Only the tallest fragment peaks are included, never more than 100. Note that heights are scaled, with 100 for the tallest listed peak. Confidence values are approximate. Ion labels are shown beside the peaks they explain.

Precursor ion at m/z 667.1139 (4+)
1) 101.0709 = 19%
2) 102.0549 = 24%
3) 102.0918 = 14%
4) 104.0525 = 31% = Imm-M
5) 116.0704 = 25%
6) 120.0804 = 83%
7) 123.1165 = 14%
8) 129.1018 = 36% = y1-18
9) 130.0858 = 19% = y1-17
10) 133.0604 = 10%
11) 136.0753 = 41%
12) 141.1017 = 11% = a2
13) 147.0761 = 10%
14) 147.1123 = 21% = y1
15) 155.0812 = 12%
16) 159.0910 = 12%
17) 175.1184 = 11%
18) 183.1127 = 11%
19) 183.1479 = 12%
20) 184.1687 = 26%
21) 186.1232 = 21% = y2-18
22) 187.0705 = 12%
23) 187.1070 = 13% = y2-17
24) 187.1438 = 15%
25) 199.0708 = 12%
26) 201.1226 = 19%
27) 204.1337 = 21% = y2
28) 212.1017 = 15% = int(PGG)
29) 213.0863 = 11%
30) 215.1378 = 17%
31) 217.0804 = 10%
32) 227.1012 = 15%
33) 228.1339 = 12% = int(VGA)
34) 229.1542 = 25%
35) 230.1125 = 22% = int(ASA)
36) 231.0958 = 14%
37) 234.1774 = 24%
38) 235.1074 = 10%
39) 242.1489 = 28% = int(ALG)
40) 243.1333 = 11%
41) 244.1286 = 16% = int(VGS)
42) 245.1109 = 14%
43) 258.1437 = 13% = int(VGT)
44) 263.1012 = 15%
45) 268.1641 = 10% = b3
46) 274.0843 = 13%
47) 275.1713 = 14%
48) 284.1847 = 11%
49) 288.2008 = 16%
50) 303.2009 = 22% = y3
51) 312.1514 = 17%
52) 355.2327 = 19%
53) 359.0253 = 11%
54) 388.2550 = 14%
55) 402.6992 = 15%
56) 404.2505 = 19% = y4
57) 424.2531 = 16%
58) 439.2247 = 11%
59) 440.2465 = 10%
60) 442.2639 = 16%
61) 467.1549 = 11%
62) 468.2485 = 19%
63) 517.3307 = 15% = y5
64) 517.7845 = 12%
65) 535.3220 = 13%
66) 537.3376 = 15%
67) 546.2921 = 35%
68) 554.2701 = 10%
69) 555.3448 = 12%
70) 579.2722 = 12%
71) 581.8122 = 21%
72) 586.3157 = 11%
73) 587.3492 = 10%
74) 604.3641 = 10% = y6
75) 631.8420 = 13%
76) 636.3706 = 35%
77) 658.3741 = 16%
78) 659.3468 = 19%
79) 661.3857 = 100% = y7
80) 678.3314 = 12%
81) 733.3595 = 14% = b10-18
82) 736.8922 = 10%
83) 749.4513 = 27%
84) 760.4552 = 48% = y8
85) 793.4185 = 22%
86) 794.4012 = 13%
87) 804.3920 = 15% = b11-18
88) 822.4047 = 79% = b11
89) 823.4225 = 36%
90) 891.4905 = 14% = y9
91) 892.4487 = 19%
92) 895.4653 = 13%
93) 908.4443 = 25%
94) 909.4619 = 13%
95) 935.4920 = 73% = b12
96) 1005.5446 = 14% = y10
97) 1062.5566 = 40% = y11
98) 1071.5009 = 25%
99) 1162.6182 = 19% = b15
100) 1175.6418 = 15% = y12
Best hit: APVPGGGGASALVGAVGTALGNMVGSLTVGK (confidence 0.99)
PTMs: none
Monoisotopic mass: 2664.4269 Da
Matched intensity: 39%
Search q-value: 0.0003
Protein match: Cyclodeaminase/cyclohydrolase family protein (GXM18_01165, A0ABX6J2B3)
Position in protein: 19-49
Protein's organism: Blautia producta
Order not fixed by the main ion series: A1-V3, P4-A11, V13-A15, V16-A19

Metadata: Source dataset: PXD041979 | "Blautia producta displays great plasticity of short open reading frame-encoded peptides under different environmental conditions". The specimen is from Blautia producta ATCC 27340 = DSM 2950. Experimental condition: strain: DSM 2950; genome: CP039126; material: cells; time: exponential phase; medium: YCFA; extract: low-molecular-weight fraction, basic depletion (ACN/TEAB). Peptides were generated by digestion with trypsin. The data were collected using HCD fragmentation.